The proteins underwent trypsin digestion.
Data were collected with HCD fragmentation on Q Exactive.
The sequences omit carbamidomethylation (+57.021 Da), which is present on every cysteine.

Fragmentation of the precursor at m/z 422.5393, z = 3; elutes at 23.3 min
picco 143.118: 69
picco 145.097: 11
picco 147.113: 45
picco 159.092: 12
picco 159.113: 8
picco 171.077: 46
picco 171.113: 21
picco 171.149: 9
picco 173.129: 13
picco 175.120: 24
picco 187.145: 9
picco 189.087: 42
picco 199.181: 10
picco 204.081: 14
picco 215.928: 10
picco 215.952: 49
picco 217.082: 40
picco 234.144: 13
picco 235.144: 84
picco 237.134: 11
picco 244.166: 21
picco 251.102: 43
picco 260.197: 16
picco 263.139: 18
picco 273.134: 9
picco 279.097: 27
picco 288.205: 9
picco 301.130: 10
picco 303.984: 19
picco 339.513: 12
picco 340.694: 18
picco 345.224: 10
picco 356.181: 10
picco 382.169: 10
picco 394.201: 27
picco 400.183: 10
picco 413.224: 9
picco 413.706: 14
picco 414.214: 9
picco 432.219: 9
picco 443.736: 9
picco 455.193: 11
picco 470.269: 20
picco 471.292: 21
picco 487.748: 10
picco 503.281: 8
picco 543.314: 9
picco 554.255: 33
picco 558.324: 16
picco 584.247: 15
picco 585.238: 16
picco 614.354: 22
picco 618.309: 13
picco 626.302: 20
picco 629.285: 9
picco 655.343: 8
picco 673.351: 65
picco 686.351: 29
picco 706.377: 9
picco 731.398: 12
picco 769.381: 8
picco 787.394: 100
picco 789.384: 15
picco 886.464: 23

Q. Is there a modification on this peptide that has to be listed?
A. Negative.

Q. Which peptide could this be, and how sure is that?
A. TDYVTTDHVSK
Assignment confidence: almost certain, 99%

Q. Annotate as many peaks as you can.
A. 147.113: y1 | 189.087: a2 | 217.082: b2 | 234.144: y2 | 394.201: y7^2+ | 443.736: y8^2+ | 470.269: y4 | 686.351: y6 | 769.381: y7-18 | 787.394: y7 | 886.464: y8

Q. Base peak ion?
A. m/z 787.394: y7, the last 7 residues (TTDHVSK), charge 1+.

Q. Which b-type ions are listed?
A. b2.

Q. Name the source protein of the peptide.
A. Reticulon (RTN4, F1N405), residues 535 to 545.

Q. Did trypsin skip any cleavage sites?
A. No missed sites.